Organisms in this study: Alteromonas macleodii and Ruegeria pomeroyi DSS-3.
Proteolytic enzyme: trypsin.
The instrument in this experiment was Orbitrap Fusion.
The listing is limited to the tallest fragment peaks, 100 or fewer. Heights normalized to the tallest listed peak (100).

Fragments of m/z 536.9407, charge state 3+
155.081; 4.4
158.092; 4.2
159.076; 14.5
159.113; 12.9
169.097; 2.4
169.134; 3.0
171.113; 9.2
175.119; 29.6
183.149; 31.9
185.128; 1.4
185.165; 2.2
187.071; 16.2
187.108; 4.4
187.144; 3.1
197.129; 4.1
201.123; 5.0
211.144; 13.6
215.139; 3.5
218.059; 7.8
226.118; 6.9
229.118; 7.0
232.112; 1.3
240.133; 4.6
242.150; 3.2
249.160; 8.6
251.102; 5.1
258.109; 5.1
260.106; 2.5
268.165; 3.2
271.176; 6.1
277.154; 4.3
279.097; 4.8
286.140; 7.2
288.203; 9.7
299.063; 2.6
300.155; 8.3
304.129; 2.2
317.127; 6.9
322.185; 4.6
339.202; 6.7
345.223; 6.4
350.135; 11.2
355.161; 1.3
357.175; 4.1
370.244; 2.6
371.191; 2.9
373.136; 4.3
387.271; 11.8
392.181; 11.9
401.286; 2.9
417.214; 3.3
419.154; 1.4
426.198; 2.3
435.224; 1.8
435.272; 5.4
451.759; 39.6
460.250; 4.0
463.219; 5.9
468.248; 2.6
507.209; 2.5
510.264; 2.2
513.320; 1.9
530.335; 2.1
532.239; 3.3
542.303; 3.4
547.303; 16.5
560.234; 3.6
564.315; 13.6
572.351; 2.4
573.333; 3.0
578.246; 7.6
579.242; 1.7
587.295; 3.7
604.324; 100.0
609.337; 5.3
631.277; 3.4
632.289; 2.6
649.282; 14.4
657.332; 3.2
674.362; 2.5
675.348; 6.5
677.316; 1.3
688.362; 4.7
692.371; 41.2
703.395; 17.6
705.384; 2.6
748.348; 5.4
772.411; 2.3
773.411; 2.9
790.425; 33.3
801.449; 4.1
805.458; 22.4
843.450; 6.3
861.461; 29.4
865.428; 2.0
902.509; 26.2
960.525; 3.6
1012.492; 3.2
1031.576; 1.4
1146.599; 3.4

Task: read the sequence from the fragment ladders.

For precursor m/z 536.9407 and charge 3+: neutral mass 1607.800 Da.

y ions in order from the C-terminus, measured from water plus a proton (19.018):
y1 175.119: +156.101 = R
y2 288.203: +113.084 = L/I
y3 387.271: +99.068 = V
y4 547.303: +160.032 = C(+57.02)
y5 604.324: +57.021 = G
y6 703.395: +99.071 = V
y7 790.425: +87.030 = S
y8 861.461: +71.036 = A
y9 960.525: +99.064 = V
y10 1031.576: +71.051 = A
y11 1146.599: +115.023 = D
Between the last y ion and the whole peptide (MH+): 462.21 = a gap (residues unknown)

Starting from a proton (1.007), the b series reads from the N-terminus:
b? 187.071: +186.064 = perhaps W, or A + D, or E + G (order unknown)
b? 350.135: +163.064 = Y
b? 463.219: +113.084 = L/I
b? 578.246: +115.027 = D
b? 649.282: +71.036 = A
b? 748.348: +99.066 = V

Result: <186.064>YLDAVASVGC(cam)VLR, incomplete where a mass is shown. L = Leu or Ile.

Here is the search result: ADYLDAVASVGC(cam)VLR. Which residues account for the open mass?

186.064: AD, 186.064 by calculation
The peptide's calculated mass is 1607.798 Da.

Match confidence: 0.99
Assignments: 175.119 [y1]; 288.203 [y2]; 387.271 [y3]; 547.303 [y4]; 604.324 [y5]; 703.395 [y6]; 790.425 [y7]; 861.461 [y8]; 960.525 [y9]; 1031.576 [y10]; 1146.599 [y11]; 187.071 [b2]; 350.135 [b3]; 463.219 [b4]; 578.246 [b5]; 649.282 [b6]; 748.348 [b7]; 158.092 [y1-NH3]; 271.176 [y2-NH3]; 370.244 [y3-NH3]; 587.295 [y5-NH3]; 772.411 [y7-H2O]; 843.450 [y8-H2O]; 560.234 [b5-H2O]; 631.277 [b6-H2O]; 159.076 [a2]; 435.224 [a4]; 159.113 [int. SV-CO]; 169.097 [int. SV-H2O]; 187.108 [int. SV]; 201.123 [int. LD-CO]; 218.059 [int. GC(cam)]; 229.118 [int. LD]; 232.112 [int. C(cam)V-CO]; 242.150 [int. AVA]; 249.160 [int. YL-CO]; 251.102 [int. DY-CO]; 260.106 [int. C(cam)V]; 277.154 [int. YL]; 279.097 [int. DY]; 286.140 [int. DAV]; 300.155 [int. LDA]; 317.127 [int. VGC(cam)]; 357.175 [int. DAVA]; 392.181 [int. DYL]; 507.209 [int. DYLD]
Likely interfering peptide: GLPLQELFR/2 at m/z 536.81, with 171.113 [b2]; 268.165 [b3]; 322.185 [y2]; 435.272 [y3]; 564.315 [y4]; 692.371 [y5]; 805.458 [y6]; 902.509 [y7]